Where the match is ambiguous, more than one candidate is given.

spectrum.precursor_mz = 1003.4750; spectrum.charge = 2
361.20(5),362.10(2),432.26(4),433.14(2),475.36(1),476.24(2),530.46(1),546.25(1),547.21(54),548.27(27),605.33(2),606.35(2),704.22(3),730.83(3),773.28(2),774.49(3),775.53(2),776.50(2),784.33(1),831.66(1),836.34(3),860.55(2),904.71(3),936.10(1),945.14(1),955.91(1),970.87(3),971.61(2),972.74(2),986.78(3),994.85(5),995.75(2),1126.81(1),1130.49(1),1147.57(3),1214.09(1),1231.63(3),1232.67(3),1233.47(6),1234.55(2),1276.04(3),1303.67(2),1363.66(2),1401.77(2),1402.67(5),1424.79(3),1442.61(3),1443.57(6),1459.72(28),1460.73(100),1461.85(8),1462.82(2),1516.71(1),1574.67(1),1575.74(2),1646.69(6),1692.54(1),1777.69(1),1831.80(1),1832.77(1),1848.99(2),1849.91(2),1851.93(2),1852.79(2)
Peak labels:
| m/z | ion |
|---|---|
| 361.20 | b1 |
| 362.10 | b1 isotope |
| 432.26 | b2 |
| 433.14 | b2 isotope |
| 547.21 | b3 |
| 605.33 | y6 |
| 704.22 | y7 |
| 1231.63 | b9 |
| 1232.67 | b9 isotope |
| 1233.47 | y12 |
| 1234.55 | y12 isotope |
| 1442.61 | y14-NH3 |
| 1459.72 | y14 |
Likeliest peptide: [TMT6plex]-MADPESNQEAVNSSAAR
Estimated probability: 99%
Modifications: a TMT 6/10/11-plex tag on the N-terminus
Error: -1.0 ppm
Intensity explained: 33%
Backbone bonds with an ion: 7 of 16
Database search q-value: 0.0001
Protein match: E3 ubiquitin-protein ligase TRIP12 (TRIP12, Q14669)
Residues: 356-372
Precursor neutral mass: 2004.935 Da
Stretches of unproven order: P4-E5, S6-E9, N12-R17

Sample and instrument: Species: Homo sapiens. The sample: fraction: 5. Protein digestion was performed with trypsin. Fragmentation by CID; spectra measured on Orbitrap Fusion Lumos. The fragment scans are low resolution (about ±0.5 m/z).